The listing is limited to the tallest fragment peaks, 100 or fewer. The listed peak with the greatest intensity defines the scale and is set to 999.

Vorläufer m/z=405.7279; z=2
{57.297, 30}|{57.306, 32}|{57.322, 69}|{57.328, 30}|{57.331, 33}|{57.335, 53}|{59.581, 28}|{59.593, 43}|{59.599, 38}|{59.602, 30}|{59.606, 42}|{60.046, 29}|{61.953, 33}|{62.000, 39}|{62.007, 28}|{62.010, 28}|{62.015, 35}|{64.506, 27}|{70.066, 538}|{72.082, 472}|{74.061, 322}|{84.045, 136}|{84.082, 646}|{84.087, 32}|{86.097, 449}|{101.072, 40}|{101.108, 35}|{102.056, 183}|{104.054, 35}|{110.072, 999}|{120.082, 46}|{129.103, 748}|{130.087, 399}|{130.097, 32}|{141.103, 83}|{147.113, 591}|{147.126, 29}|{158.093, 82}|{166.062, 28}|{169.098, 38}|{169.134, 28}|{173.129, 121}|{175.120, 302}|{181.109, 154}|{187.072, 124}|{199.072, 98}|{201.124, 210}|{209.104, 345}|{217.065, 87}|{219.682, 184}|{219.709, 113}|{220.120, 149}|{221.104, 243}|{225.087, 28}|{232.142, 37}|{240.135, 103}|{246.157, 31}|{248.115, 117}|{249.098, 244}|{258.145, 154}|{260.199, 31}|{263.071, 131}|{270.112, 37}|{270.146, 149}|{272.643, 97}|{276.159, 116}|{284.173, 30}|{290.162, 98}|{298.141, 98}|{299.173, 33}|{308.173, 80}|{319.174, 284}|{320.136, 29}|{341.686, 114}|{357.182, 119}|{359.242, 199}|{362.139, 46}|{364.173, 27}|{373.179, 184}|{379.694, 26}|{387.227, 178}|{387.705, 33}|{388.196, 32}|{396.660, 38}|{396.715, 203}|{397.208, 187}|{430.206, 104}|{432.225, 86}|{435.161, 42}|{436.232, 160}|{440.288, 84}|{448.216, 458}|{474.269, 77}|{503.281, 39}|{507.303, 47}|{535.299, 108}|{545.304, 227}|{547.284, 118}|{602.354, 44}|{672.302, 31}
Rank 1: HAVAGVEK
Posterior probability: 95%
Mass error: +2.1 ppm | Intensity explained: 41% | Cleavages seen: 5 of 7 | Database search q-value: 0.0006 | From protein: Protein purity of essence (poe, Q9VLT5) | Location: 2349-2356 | Organism: Drosophila melanogaster | Measured neutral mass: 809.441 Da
Fragment ions:
72.082: Imm-V
84.045: Imm-E-H2O
84.082: Imm-K-NH3
101.108: Imm-K
102.056: Imm-E
110.072: Imm-H
129.103: y1-H2O
130.087: y1-NH3
147.113: y1
181.109: a2
209.104: b2
258.145: y2-H2O
276.159: y2
290.162: b3-H2O
299.173: internal AVAG
308.173: b3
436.232: b5
503.281: y5
507.303: a6
535.299: b6
602.354: y6
Probably co-isolated: M(ox)DVESGR [z=2] - y1 175.120, y2 232.142, b2 263.071, y3 319.174, b3 362.139, y4 448.216, y5 547.284

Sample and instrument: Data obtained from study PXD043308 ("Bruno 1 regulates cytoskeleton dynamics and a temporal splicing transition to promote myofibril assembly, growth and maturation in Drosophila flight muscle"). The sample comes from Drosophila melanogaster. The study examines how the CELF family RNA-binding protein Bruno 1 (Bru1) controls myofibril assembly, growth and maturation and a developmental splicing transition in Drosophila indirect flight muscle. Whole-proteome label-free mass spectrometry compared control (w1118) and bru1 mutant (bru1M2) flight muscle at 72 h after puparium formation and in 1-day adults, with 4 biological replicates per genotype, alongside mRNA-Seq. The protease here was trypsin. The measurements used Q Exactive HF as the mass spectrometer and HCD for fragmentation.